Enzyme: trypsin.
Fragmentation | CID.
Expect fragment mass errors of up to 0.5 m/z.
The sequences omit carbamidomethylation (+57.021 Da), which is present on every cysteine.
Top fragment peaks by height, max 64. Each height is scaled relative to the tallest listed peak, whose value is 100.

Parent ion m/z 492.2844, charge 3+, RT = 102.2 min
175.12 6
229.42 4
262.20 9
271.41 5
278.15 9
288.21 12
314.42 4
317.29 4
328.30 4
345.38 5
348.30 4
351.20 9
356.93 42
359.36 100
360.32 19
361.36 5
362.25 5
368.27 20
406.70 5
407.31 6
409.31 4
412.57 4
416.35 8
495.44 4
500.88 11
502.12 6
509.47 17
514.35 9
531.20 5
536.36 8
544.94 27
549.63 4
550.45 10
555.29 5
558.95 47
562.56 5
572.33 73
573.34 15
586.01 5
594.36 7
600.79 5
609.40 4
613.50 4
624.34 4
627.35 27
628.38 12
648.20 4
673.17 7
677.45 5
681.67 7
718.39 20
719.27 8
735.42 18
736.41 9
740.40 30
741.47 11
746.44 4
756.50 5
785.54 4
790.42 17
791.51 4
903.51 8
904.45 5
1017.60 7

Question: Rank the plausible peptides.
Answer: {"LDRELLYNVAIR": "high, 99%"}

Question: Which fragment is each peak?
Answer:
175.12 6 y1
229.42 4 none
262.20 9 none
271.41 5 none
278.15 9 none
288.21 12 y2
314.42 4 none
317.29 4 none
328.30 4 none
345.38 5 none
348.30 4 none
351.20 9 none
356.93 42 none
359.36 100 y3
360.32 19 y3 isotope
361.36 5 none
362.25 5 none
368.27 20 y6++ or b3-NH3
406.70 5 none
407.31 6 none
409.31 4 none
412.57 4 none
416.35 8 none
495.44 4 none
500.88 11 none
502.12 6 none
509.47 17 b8++
514.35 9 b4
531.20 5 none
536.36 8 none
544.94 27 none
549.63 4 none
550.45 10 none
555.29 5 y5-NH3
558.95 47 b9++
562.56 5 none
572.33 73 y5
573.34 15 y5 isotope
586.01 5 none
594.36 7 b10++
600.79 5 none
609.40 4 b5-H2O
613.50 4 none
624.34 4 none
627.35 27 b5
628.38 12 b5 isotope
648.20 4 none
673.17 7 none
677.45 5 none
681.67 7 none
718.39 20 y6-NH3
719.27 8 y6-NH3 isotope
735.42 18 y6
736.41 9 y6 isotope
740.40 30 b6
741.47 11 b6 isotope
746.44 4 none
756.50 5 none
785.54 4 none
790.42 17 none
791.51 4 none
903.51 8 b7
904.45 5 b7 isotope
1017.60 7 b8

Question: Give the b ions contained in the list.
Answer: b4, b5, b6, b7, b8, b9 and b10.

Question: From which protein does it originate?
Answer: Large ribosomal subunit assembly factor BipA (typA, Q6MRF0, Bdellovibrio bacteriovorus), residues 337 to 348.

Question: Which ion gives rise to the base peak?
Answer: The m/z 359.36 peak is y3, meaning the last 3 residues (AIR), charge 1+.